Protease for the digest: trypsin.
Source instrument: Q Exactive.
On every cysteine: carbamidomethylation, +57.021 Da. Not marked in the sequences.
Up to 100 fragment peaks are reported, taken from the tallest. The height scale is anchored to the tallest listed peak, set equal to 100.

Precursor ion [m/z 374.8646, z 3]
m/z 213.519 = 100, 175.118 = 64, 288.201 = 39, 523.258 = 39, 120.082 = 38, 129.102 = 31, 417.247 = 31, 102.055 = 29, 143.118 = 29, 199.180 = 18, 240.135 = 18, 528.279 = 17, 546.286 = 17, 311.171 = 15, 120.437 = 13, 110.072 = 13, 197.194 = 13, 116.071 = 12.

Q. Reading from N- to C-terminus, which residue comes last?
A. R, arginine.

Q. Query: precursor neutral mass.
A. 1121.572 Da, which is the difference m/z − 1.00728 multiplied by 3.

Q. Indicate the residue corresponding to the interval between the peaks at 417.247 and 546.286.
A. Between the peaks lies a gap of 129.039, matching glutamate (E), for which the residue mass is 129.043.

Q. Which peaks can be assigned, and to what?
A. 102.06 a1; 120.08 immonium F; 175.12 y1; 240.14 b2-H2O; 288.20 y2; 417.25 y3; 528.28 y4-H2O; 546.29 y4

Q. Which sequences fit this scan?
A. EKFTAEELR
Reliability: 0.99
Close rivals: nothing close

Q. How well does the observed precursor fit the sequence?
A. theoretical_mz=374.8645; error=+0.3 ppm.

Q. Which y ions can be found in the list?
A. y1, y2, y3 and y4.

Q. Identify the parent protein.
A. Heparin-binding hemagglutinin (hbhA, P9WIP9), residues 73 to 81.